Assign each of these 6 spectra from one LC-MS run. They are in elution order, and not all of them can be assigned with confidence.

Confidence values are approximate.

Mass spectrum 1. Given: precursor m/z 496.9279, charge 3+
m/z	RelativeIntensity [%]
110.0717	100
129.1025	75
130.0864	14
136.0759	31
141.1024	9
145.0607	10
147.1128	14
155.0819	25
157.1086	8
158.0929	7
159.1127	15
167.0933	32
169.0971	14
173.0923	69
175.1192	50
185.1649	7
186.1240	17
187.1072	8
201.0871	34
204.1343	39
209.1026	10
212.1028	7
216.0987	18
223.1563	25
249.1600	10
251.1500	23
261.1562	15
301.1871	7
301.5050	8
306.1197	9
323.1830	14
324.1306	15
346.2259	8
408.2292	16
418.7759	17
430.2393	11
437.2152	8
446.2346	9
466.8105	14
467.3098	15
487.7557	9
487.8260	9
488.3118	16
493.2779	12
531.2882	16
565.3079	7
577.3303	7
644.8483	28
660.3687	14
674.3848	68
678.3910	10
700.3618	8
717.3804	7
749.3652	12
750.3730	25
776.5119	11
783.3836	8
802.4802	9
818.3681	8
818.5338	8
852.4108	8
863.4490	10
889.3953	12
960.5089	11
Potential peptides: {"AESGAIDK[Carbamidomethyl]ATVNAGK": 0.25}
Precursor neutral mass: 1487.762 Da
What each peak is: 129.10 (y1-18), 130.09 (y1-17), 147.11 (y1), 173.09 (a2), 186.12 (y2-18), 187.11 (y2-17), 201.09 (b2), 204.13 (y2), 216.10 (internal SGA), 644.85 (y13(2+)), 660.37 (y7), 700.36 (y14-18(2+)), 960.51 (y9)

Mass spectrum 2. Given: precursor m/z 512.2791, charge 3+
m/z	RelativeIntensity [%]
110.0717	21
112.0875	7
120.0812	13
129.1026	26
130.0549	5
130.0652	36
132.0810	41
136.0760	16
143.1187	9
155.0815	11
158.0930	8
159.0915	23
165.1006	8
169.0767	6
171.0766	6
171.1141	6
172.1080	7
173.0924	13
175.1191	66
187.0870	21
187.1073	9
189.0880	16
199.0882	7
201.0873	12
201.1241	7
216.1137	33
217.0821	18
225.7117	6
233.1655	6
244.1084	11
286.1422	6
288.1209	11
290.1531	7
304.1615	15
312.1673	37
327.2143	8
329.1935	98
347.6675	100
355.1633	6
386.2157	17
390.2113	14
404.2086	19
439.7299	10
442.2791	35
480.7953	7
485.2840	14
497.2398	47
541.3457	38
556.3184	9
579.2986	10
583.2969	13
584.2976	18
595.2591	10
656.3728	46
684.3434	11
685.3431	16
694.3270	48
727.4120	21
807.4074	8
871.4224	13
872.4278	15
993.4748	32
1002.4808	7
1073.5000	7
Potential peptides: {"VARHDDLADVIPGR with an M+1 precursor": 0.99}
Cleavages seen: 10 of 13
Species: Streptomyces peucetius
Precursor neutral mass: 1533.815 Da (M+1 peak)
Residues the ladder does not order: V1-A2, H4-D5, P12-G13
What each peak is: 110.07 (H immonium), 112.09 (R-17 immonium), 143.12 (a2), 155.08 (internal PG), 158.09 (y1-17), 165.10 (y3(2+)), 171.11 (b2), 175.12 (y1), 286.14 (internal ADV), 290.15 (b5(2+)), 312.17 (y3-17), 327.21 (b3), 329.19 (y3), 347.67 (b6(2+)), 404.21 (b7(2+)), 439.73 (b8(2+)), 442.28 (y4), 497.24 (b9(2+)), 541.35 (y5), 579.30 (b5), 656.37 (y6), 694.33 (b6), 727.41 (y7), 807.41 (b7), 993.47 (b9)

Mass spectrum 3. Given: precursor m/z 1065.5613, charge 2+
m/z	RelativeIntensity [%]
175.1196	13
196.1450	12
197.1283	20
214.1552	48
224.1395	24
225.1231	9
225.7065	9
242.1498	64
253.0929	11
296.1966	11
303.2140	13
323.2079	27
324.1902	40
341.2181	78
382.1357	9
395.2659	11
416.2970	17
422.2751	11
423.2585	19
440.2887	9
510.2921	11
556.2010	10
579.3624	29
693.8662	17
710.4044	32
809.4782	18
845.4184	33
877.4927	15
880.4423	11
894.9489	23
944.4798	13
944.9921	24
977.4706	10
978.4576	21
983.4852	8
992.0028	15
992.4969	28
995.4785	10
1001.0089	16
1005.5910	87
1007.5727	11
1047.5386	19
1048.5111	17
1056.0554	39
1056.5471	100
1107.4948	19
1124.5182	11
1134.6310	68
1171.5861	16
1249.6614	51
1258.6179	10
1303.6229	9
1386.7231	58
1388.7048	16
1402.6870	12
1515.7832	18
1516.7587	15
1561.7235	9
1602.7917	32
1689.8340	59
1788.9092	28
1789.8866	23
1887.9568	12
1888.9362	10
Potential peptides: {"QLVVSSEHDEPVVMYLRK with an M+1 precursor": 0.99}
Cleavages seen: 15 of 17
Species: Streptomyces peucetius
Precursor neutral mass: 2129.108 Da (M+1 peak)
Residues the ladder does not order: Q1-L2, P11-V12
What each peak is: 197.13 (internal PV), 214.16 (a2), 224.14 (b2-18), 225.12 (b2-17), 242.15 (b2), 253.09 (internal HD), 296.20 (internal PVV), 303.21 (y2), 323.21 (b3-18), 324.19 (b3-17), 341.22 (b3), 382.14 (internal EHD), 416.30 (y3), 422.28 (b4-18), 423.26 (b4-17), 440.29 (b4), 510.29 (b5-17), 579.36 (y4), 693.87 (y11(2+)), 710.40 (y5), 809.48 (y6), 845.42 (y14(2+)), 880.44 (b8), 894.95 (y15(2+)), 944.48 (y16(2+)), 977.47 (b9-18), 978.46 (b9-17), 983.49 (b17-17(2+)), 992.00 (b17(2+)), 992.50 (b17(2+)+i), 995.48 (b9), 1005.59 (y8), 1056.06 (p-18(2+)), 1056.55 (p-17(2+)), 1107.49 (b10-17), 1124.52 (b10), 1134.63 (y9), 1249.66 (y10), 1303.62 (b12-17), 1386.72 (y11), 1402.69 (b13-17), 1515.78 (y12), 1602.79 (y13), 1689.83 (y14), 1788.91 (y15), 1887.96 (y16)

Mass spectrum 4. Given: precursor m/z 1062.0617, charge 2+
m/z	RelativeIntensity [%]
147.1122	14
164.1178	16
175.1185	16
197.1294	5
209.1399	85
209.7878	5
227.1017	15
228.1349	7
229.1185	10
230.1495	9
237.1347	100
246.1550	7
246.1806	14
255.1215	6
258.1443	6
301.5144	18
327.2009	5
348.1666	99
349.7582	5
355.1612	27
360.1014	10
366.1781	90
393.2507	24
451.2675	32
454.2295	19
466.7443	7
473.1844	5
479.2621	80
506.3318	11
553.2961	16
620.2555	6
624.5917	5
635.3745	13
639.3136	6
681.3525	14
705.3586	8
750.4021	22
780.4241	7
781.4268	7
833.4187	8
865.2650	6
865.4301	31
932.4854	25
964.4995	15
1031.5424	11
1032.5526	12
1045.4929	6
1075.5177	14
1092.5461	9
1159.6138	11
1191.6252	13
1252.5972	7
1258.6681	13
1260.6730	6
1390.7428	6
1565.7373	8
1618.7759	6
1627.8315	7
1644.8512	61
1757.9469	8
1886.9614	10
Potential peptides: {"HVEIPEQVVQVN[Deamidated]DEIFVK": 0.99}
Precursor mass error: +6.7 ppm
Cleavages seen: 15 of 17
Species: Streptomyces peucetius
Precursor neutral mass: 2122.109 Da
Residues the ladder does not order: H1-V2, P5-E6
What each peak is: 147.11 (y1), 209.14 (a2), 227.10 (internal PE), 228.13 (internal QV), 229.12 (internal VE), 237.13 (b2), 246.18 (y2), 327.20 (internal QVV), 348.17 (b3-18), 355.16 (internal PEQ), 360.10 (internal N[Deamidated]DE), 366.18 (b3), 393.25 (y3), 451.27 (a4), 454.23 (internal PEQV), 473.18 (internal N[Deamidated]DEI), 479.26 (b4), 506.33 (y4), 553.30 (internal PEQVV), 635.37 (y5), 681.35 (internal PEQVVQ), 705.36 (b6), 750.40 (y6), 833.42 (b7), 865.43 (y7), 932.49 (b8), 964.50 (y8), 1031.54 (b9), 1032.55 (b9+i), 1075.52 (y9-17), 1092.55 (y9), 1159.61 (b10), 1191.63 (y10), 1258.67 (b11), 1627.83 (y14-17), 1644.85 (y14), 1757.95 (y15), 1886.96 (y16)

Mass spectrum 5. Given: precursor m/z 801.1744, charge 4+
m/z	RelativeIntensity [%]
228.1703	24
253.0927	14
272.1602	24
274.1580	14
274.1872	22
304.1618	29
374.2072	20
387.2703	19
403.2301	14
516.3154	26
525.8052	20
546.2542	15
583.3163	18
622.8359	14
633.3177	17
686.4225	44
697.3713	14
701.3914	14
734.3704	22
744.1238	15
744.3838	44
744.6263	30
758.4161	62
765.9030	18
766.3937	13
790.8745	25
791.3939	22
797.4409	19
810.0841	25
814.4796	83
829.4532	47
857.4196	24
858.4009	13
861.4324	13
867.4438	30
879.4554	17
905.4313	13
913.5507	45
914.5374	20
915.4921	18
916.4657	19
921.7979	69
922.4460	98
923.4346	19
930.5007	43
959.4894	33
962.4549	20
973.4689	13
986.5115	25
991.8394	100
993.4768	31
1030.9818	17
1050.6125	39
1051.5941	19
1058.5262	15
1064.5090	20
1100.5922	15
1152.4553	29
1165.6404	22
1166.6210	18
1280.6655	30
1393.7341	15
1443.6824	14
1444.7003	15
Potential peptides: {"KVPLYGDGGNVRDWLHIDDHVQGIELVR with an M+1 precursor": 0.95}
Cleavages seen: 18 of 27
Species: Streptomyces peucetius
Precursor neutral mass: 3200.668 Da (M+1 peak)
Residues the ladder does not order: K1-V2, G6-D7, G8-V11, R12-D13, W14-L15, G23-I24, V27-R28
What each peak is: 228.17 (b2), 253.09 (internal DH), 274.19 (y2), 374.21 (internal PLY), 387.27 (y3), 516.32 (y4), 525.81 (y9(2+)), 546.25 (internal PLYGD), 583.32 (y10(2+)), 686.42 (y6), 697.37 (y12(2+)), 765.90 (y13(2+)), 797.44 (y7-17), 810.08 (y21(3+)), 814.48 (y7), 867.44 (y23(3+)), 913.55 (y8), 915.49 (y15(2+)), 921.80 (y24(3+)), 959.49 (y25(3+)), 991.84 (y26(3+)), 1050.61 (y9), 1100.59 (b11), 1165.64 (y10), 1280.67 (y11), 1393.73 (y12)

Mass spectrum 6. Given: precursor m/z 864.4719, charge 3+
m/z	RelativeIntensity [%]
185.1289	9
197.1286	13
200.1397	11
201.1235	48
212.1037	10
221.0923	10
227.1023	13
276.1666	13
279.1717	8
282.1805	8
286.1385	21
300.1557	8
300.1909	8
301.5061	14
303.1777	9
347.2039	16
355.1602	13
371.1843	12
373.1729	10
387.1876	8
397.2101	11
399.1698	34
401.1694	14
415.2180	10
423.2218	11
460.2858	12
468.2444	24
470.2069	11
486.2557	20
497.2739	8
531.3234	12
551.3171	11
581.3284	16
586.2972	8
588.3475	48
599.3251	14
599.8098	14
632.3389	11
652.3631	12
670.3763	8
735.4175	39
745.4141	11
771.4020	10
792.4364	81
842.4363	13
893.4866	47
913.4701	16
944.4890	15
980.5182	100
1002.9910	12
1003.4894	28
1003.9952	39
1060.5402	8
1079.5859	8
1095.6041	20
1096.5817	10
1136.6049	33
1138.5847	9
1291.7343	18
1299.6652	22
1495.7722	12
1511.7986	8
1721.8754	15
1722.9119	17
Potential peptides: {"SIVDALAAKPEPVYGVSTGFGALATR with an M+1 precursor": 0.99}
Cleavages seen: 19 of 25
Species: Streptomyces peucetius
Precursor neutral mass: 2590.394 Da (M+1 peak)
Residues the ladder does not order: S1-I2, L6-A7, A8-K9, P10-E11, P12-V13, T25-R26
What each peak is: 185.13 (internal AL), 197.13 (internal PV), 200.14 (internal AK), 201.12 (b2), 221.09 (internal YG), 227.10 (internal PE), 276.17 (y2), 282.18 (b3-18), 286.14 (internal VDA), 300.16 (internal DAL), 300.19 (b3), 347.20 (y3), 397.21 (b4-18), 415.22 (b4), 423.22 (internal PEPV), 460.29 (y4), 468.24 (b5-18), 486.26 (b5), 531.32 (y5), 581.33 (b6-18), 588.35 (y6), 652.36 (b7-18), 670.38 (b7), 735.42 (y7), 792.44 (y8), 893.49 (y9), 980.52 (y10), 1079.59 (y11), 1095.60 (b11), 1136.60 (y12), 1291.73 (b13), 1299.67 (y13), 1495.77 (y15), 1511.80 (b15), 1721.88 (y17)

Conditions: The sample originates from Streptomyces peucetius subsp. caesius. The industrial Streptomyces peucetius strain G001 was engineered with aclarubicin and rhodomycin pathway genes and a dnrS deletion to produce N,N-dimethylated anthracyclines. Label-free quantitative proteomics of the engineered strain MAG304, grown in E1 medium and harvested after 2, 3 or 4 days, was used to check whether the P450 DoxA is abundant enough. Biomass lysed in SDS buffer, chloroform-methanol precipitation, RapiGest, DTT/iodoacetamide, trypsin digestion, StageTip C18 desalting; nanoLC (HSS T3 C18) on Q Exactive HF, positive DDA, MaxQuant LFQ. The protease here was trypsin. Data were collected with HCD fragmentation on Q Exactive HF.